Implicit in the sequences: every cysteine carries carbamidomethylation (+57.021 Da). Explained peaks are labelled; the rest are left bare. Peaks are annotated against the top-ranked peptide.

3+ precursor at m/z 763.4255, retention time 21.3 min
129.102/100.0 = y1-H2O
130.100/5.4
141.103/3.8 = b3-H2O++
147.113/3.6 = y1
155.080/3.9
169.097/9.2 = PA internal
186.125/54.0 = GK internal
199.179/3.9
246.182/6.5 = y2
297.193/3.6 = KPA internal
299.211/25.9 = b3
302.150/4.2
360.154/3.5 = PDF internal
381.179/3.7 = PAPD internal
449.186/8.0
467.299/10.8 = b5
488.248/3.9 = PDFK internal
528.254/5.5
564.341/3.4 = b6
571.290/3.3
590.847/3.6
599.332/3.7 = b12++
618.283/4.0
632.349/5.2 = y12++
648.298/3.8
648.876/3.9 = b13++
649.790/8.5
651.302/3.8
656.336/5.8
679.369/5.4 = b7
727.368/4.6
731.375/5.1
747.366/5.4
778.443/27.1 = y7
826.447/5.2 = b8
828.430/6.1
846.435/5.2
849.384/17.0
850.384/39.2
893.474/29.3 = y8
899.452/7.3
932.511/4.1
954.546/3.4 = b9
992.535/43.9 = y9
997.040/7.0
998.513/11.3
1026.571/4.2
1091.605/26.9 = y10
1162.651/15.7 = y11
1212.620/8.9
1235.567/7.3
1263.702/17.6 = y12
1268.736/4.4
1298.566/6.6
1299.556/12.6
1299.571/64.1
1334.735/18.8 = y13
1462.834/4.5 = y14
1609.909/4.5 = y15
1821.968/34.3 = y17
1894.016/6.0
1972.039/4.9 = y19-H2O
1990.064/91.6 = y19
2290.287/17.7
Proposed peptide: IGKPAPDFKATAVVDGAFKEVK (confidence 99%)
Molecular formula: C106H170N26O30; Precursor mass error: -1.3 ppm; Matched intensity: 65%; Bonds covered: 14 of 21; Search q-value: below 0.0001; Species: Homo sapiens; Order taken from the database: I1-K3, P4-A5, G16-E20

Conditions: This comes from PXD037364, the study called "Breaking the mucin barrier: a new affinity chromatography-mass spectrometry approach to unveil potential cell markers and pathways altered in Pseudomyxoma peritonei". Organisms in this study: Homo sapiens and Trypanosoma cruzi cruzi. The protease here was trypsin. Tandem mass spectra were obtained on TripleTOF 6600.